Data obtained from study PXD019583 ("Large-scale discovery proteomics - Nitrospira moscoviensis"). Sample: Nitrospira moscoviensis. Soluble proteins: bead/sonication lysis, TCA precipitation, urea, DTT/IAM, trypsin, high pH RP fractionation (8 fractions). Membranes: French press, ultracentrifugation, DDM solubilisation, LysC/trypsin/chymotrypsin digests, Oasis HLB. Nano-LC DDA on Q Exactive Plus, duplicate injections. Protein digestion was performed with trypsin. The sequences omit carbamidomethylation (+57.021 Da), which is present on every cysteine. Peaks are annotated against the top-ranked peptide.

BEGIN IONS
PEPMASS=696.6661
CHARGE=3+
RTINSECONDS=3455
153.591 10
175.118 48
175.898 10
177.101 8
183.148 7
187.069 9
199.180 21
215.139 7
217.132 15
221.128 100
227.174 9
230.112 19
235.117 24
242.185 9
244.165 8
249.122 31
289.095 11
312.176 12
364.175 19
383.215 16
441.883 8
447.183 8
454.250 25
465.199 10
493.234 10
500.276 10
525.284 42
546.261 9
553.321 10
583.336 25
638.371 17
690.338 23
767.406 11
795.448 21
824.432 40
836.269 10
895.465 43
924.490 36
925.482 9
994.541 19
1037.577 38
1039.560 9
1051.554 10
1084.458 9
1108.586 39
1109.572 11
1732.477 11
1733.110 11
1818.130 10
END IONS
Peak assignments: 175.12 [y1], 312.18 [y2], 383.22 [y3], 454.25 [y4], 525.28 [y5], 638.37 [y6], 767.41 [y7], 824.43 [y8], 895.47 [y9], 994.54 [y10], 1051.55 [y11], 1108.59 [y12], 249.12 [b2], 465.20 [b4], 447.18 [b4-H2O], 546.26 [b5-H2O], 221.13 [a2], 187.07 [GE internal], 289.10 [GCA internal]
Possible peptides:
1) TFTDVGCAQGGVAGEIAAAHR: near certain
Modifications: only the fixed ones
Formula: C87H138N28O30S
Precursor error: -4.3 ppm
Matched intensity: 54%
Cleavages seen: 14 of 20
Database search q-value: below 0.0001
Protein match: Tetracenomycin polyketide synthesis 8-O-methyl transferase TcmO (tcmO, A0A0K2GC41)
Protein positions: 172-192
Protein's organism: Nitrospira moscoviensis
Precursor neutral mass: 2086.976 Da
Order not fixed by the main ion series: T1-F2, T3-D4, V5-Q9